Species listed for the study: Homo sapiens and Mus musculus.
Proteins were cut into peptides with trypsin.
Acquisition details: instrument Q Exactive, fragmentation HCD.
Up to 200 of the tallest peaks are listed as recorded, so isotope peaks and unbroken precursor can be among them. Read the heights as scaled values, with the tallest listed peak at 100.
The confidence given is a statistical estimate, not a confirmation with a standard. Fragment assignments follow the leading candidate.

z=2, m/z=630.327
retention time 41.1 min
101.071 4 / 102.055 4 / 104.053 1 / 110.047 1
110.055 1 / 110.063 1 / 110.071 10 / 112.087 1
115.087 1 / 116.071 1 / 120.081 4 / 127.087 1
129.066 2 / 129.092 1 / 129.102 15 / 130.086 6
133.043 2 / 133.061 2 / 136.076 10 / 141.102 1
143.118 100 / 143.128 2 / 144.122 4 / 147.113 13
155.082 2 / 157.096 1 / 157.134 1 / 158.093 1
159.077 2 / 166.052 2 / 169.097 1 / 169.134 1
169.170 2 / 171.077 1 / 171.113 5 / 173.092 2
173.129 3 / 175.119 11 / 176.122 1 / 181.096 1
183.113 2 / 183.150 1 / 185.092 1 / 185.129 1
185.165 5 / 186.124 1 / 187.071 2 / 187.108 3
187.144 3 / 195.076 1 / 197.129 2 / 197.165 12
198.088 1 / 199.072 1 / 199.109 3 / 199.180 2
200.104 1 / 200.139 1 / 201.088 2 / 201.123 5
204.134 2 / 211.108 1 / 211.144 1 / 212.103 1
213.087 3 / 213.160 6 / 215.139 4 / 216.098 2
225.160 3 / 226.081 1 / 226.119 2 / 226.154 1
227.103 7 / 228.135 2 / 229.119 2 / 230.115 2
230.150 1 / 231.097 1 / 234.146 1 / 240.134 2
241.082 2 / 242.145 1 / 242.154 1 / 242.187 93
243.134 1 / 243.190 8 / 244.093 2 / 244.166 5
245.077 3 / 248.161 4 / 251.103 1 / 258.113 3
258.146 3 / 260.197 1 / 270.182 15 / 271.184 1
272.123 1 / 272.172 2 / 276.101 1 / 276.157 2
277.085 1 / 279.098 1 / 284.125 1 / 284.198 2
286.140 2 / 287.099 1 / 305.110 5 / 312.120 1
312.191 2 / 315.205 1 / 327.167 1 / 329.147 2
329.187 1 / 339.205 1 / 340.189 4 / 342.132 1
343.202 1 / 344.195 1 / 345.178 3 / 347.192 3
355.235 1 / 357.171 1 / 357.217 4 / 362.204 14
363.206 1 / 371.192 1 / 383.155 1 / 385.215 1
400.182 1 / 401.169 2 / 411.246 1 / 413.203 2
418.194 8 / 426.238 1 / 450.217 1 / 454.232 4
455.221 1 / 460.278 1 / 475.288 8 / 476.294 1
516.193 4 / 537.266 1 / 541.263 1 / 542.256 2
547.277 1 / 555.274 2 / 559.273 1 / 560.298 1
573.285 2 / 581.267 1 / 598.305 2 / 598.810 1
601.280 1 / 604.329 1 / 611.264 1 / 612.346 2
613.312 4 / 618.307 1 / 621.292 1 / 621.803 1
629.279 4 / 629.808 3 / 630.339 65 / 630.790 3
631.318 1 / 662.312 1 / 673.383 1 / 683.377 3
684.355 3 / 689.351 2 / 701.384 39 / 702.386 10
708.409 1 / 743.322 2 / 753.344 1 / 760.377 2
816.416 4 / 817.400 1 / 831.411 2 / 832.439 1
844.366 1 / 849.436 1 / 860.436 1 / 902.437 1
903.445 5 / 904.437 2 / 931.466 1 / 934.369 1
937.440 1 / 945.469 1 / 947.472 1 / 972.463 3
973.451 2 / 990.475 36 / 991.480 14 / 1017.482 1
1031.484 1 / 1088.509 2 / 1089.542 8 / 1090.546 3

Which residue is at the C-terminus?
Lysine, symbol K.

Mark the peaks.
* 102.055 = E immonium
* 129.102 = y1-H2O
* 130.086 = y1-NH3
* 143.118 = a1
* 144.122 = a1+i
* 147.113 = y1
* 169.097 = VS-H2O internal
* 171.113 = b1
* 185.092 = DP-CO internal
* 187.108 = VS internal
* 198.088 = NT-H2O internal
* 199.109 = PE-CO internal
* 200.139 = IN-CO internal
* 213.087 = DP internal
* 215.139 = EI-CO internal
* 216.098 = NT internal
* 227.103 = PE internal
* 228.135 = IN internal
* 230.150 = y2-H2O
* 242.187 = a2
* 243.134 = EI internal
* 243.190 = a2+i
* 248.161 = y2
* 270.182 = b2
* 271.184 = b2+i
* 339.205 = b3-H2O
* 340.189 = PEI internal
* 342.132 = DPE internal
* 344.195 = y3-H2O
* 345.178 = y3-NH3
* 357.217 = b3
* 362.204 = y3
* 363.206 = y3+i
* 426.238 = b4-H2O
* 454.232 = PEIN internal
* 475.288 = y4
* 476.294 = y4+i
* 541.263 = b5-H2O
* 555.274 = PEINT internal
* 559.273 = b5
* 604.329 = y5
* 683.377 = y6-H2O
* 684.355 = y6-NH3
* 701.384 = y6
* 702.386 = y6+i
* 816.416 = y7
* 903.445 = y8
* 972.463 = y9-H2O
* 973.451 = y9-NH3
* 990.475 = y9
* 991.480 = y9+i
* 1089.542 = y10
* 1090.546 = y10+i

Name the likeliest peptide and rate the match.
[Carbamidomethyl]-LVSSDPEINTK
Match probability: 85%

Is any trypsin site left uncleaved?
There are none.